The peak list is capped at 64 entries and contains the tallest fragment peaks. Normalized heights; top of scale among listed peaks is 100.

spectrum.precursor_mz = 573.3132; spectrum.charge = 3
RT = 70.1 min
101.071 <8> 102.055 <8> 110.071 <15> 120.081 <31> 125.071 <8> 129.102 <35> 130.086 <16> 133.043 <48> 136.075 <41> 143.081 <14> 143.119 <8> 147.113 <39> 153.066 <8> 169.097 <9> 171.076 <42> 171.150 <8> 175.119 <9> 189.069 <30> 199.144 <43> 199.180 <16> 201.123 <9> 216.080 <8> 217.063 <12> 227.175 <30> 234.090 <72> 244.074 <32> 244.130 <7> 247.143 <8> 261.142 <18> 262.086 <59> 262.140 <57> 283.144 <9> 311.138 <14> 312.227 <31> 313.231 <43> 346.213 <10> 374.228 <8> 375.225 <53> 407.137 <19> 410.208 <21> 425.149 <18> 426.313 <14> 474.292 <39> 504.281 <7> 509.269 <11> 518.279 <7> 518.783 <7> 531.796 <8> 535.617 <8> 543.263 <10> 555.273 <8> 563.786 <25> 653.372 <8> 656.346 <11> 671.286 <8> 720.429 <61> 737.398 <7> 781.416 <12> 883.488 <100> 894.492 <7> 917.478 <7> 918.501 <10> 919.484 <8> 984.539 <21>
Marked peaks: {"147.113": "y1", "781.416": "y7", "894.492": "y8", "531.796": "y10++", "543.263": "b4", "656.346": "b5", "129.102": "y1-H2O", "130.086": "y1-NH3", "102.055": "Imm-E", "110.071": "Imm-H", "120.081": "Imm-F", "136.075": "Imm-Y"}
What it could be:
#1 KYNHLPALSASEFLK	90%
Modifications: none
Error: -1.2 ppm
Protein: Fe-S cluster assembly ATPase SufC (sufC, A0A139KTU3)
Observed mass: 1716.918 Da
Looks chimeric with: C[Carbamidomethyl]TYFVVIDK, charge 2, m/z 572.79; its peaks: b2 262.086, y2 262.140, y3 375.225, b3 425.149, y4 474.292, b5 671.286, y6 720.429, y7 883.488, y8 984.539

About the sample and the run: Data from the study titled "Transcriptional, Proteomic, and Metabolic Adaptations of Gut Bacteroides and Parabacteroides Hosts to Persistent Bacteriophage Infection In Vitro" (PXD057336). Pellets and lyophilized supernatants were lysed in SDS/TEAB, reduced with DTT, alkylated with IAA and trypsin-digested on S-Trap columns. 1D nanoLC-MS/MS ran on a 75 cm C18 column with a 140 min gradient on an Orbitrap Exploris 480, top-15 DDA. Proteolysis: trypsin. Mass spectrometer: Orbitrap Exploris 480. Fragmentation method: HCD.